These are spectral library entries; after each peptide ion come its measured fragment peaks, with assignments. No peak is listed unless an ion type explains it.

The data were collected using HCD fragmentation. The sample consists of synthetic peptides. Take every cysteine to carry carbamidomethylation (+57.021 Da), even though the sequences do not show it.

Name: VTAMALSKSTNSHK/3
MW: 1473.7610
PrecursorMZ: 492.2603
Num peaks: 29
110.07 2 imm. H
129.10 4 y1-H2O
147.11 2 y1
173.09 2 internal TA
173.13 19 a2
175.09 1 internal AM-CO
183.11 5 b2-H2O
201.12 16 b2
203.08 2 internal AM
254.15 5 b3-H2O
272.16 2 b3
274.12 3 internal AMA
444.73 3 y8++
459.24 2 y13+++
486.26 8 prec-H2O+++
501.27 6 y9++
536.79 15 y10++
586.30 2 y5
593.31 2 y11-H2O++
602.31 20 y11++
628.82 8 y12-H2O++
637.83 100 y12++
673.33 6 y6
679.35 9 y13-H2O++
688.35 77 y13++
801.42 3 y7
888.45 7 y8
1001.53 2 y9
1072.58 2 y10
Match confidence: 99%

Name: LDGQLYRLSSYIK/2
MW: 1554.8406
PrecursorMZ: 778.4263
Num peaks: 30
129.10 12 y1-H2O
130.09 8 y1-NH3
136.08 10 imm. Y
147.11 27 y1
229.12 4 b2
242.19 3 y2-H2O
260.20 17 y2
414.20 4 b4
423.26 5 y3
510.30 5 y4
558.30 5 b10-H2O++
567.30 4 b10++
597.32 4 y5
639.83 6 b11-H2O++
648.83 6 b11++
664.37 100 y11++
721.89 8 y12++
769.42 20 prec-H2O++
769.92 23 prec-NH3++
846.44 4 b7
866.52 3 y7
959.53 3 b8
1029.57 7 y8
1046.56 5 b9
1115.59 4 b10-H2O
1133.60 11 b10
1142.66 5 y9
1296.66 33 b11
1381.75 10 a12
1409.74 25 b12
Match confidence: 99%

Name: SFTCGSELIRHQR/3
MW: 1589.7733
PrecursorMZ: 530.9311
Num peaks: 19
110.07 10 imm. H
120.08 35 imm. F
133.04 9 imm. C(cam)
175.12 29 y1
207.11 100 a2
235.11 15 b2
303.18 6 y2
411.76 8 y6++
440.24 12 y3
519.80 6 y8++
539.79 7 y9-NH3++
548.30 51 y9++
579.31 6 y4-NH3
619.81 10 y10-NH3++
628.32 47 y10++
644.80 6 b11++
669.84 7 y11-H2O++
670.33 12 y11-NH3++
678.84 76 y11++
Match confidence: 99%